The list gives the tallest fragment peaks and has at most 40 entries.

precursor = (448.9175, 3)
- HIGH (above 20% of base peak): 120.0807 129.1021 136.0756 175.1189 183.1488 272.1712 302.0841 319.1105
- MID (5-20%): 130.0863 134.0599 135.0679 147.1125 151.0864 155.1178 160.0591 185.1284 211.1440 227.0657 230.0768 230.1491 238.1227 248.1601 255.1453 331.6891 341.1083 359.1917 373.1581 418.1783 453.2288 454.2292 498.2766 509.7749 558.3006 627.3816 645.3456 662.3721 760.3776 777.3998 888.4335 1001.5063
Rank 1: KTPLQDFSRPR (high)
Mods: none
Chemical formula: C59H97N19O17
Calculated monoisotopic mass: 1343.7310 Da
Precursor mass error: -0.2 ppm
Share of listed intensity explained: 30%
Measured neutral mass: 1343.731 Da
Residues the ladder does not order: K1-T2, F7-R9
Peak labels:
175.1189  y1
272.1712  y2
662.3721  y5
331.6891  y5^2+
777.3998  y6
453.2288  y7^2+
509.7749  y8^2+
558.3006  y9^2+
230.1491  b2
255.1453  y2-NH3
498.2766  y4-NH3
645.3456  y5-NH3
760.3776  y6-NH3
888.4335  y7-NH3
1001.5063  y8-NH3
454.2292  internal PLQD
120.0807  imm(F)

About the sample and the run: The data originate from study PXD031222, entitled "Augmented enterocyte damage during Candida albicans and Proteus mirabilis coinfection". The study covers Candida albicans and Proteus mirabilis HI4320. Sample details: strain: HI4320; medium: KBM cell culture medium; treatment: none (unconditioned medium); time: 5 h. Digestion protease: trypsin. The data come from Q Exactive HF.